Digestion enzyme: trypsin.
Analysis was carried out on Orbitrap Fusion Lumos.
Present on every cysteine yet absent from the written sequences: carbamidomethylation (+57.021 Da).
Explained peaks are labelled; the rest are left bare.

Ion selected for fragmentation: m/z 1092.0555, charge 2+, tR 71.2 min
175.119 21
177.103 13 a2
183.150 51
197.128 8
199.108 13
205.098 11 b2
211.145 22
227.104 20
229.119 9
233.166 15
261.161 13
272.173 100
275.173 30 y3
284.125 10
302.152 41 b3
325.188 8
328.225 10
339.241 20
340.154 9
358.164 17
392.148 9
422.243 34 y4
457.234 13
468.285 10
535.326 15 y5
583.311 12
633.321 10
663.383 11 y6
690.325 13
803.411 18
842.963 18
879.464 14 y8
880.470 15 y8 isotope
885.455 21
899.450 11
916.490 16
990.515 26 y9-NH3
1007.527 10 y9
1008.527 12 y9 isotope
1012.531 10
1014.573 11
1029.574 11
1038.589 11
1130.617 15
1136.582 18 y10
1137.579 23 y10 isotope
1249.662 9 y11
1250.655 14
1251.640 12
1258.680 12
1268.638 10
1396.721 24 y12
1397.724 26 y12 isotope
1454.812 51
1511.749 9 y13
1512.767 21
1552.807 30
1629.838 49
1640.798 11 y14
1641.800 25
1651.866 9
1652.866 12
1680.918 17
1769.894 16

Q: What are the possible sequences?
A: GFPIKEDFLEQSEQLFGAK
ID confidence: 99%
Close rivals: none